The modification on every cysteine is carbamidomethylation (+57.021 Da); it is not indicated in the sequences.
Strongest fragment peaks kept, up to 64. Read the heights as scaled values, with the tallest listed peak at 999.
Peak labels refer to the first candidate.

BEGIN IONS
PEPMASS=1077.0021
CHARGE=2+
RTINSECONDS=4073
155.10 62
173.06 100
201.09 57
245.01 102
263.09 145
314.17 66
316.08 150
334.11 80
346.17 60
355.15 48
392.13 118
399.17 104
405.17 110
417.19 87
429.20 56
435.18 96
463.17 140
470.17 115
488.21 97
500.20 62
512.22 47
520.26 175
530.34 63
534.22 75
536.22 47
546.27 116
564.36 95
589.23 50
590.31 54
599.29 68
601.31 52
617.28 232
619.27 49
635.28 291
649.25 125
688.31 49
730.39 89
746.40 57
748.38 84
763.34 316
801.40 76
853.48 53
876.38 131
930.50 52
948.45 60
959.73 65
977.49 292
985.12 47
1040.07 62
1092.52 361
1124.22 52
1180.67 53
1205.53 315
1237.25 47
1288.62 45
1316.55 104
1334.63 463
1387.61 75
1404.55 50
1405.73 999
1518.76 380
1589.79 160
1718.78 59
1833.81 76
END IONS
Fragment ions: 405.17 is y3+ +SYK[Label:13C(6)15N(2)] | 520.26 is y4+ +D | 649.25 is y5+ +E | 763.34 is y6+ +N | 876.38 is y7+ +L | 977.49 is y8+ +T | 1092.52 is y9+ +D | 1205.53 is y10+ +L | 1334.63 is y11+ +E | 1405.73 is y12+ +A | 1518.76 is y13+ +I | 1589.79 is y14+ +A | 1718.78 is y15+ +E | 1833.81 is y16+ +D | 173.06 is b2+ +TA | 435.18 is b4+ +FD | 564.36 is b5+ +E | 635.28 is b6+ +A | 748.38 is b7+ +I | 948.45 is b9+ +AE | 746.40 is y6-NH3+ | 1316.55 is y11-H2O+ | 1387.61 is y12-H2O+ | 417.19 is b4-H2O+ | 546.27 is b5-H2O+ | 617.28 is b6-H2O+ | 730.39 is b7-H2O+ | 801.40 is b8-H2O+ | 930.50 is b9-H2O+ | 536.22 is a5+
Possible peptides: {"TAFDEAIAELDTLNEDSYK[Label:13C(6)15N(2)]": 0.99}
PTMs: a heavy SILAC label on K19
Elemental formula: C87[13C]6H141N19[15N]2O37
Theoretical neutral mass: 2151.9939 Da
Mass error: -2.0 ppm
Bond coverage: 15 of 18
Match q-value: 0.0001
Organism: Homo sapiens
Precursor neutral mass: 2151.990 Da
Order taken from the database: T1-A2, S17-K19

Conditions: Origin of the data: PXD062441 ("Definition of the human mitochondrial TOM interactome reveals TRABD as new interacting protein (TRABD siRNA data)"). Derived from Homo sapiens. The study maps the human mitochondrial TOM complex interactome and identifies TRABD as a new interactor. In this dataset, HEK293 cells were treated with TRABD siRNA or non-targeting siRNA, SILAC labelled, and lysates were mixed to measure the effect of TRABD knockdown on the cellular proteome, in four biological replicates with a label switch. The sample: strain: HEK293 Flp-In T-REx; material: whole cell lysate; medium: SILAC DMEM high glucose with 10% dialyzed FBS; time: 72 h after siRNA transfection; silac mix: TRABD siRNA versus non-targeting siRNA. Protein digestion was performed with trypsin. The mass spectrometer used was Orbitrap Ascend, with HCD as the fragmentation method. Fragment m/z values are accurate only to about 0.5.